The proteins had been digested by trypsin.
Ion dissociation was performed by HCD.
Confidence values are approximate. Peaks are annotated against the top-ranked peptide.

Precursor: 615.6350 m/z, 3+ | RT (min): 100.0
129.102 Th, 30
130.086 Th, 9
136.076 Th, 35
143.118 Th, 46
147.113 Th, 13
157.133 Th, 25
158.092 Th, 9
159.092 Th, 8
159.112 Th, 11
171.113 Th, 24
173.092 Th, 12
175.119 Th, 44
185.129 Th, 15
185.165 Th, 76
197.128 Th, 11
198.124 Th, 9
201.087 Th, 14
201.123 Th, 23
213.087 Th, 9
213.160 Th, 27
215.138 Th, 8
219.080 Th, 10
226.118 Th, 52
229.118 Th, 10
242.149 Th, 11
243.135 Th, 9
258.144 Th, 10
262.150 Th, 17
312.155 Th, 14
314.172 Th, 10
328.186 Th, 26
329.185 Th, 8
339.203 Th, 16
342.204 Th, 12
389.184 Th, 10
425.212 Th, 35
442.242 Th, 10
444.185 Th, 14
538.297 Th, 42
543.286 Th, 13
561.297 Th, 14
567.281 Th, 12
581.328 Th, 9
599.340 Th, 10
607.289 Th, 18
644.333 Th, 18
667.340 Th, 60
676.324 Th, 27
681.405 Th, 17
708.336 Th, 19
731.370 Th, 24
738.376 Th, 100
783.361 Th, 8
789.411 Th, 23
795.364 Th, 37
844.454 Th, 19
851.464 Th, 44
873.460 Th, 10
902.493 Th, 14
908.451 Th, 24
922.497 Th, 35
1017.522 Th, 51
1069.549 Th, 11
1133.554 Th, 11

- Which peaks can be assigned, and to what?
  y1 175.119
y2 262.150
y3 425.212
y4 538.297
y5 667.340
y6 738.376
y7 851.464
y8 922.497
b2 171.113
b3 242.149
b4 389.184
y1-NH3 158.092
a2 143.118
internal-IAE 314.172
Imm-Y 136.076

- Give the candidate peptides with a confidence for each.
  AVAM(ox)MSNTTAIAELYSR (0.90); AVAMM(ox)SNTTAIAELYSR (0.10)
The doubt is over which residue is modified.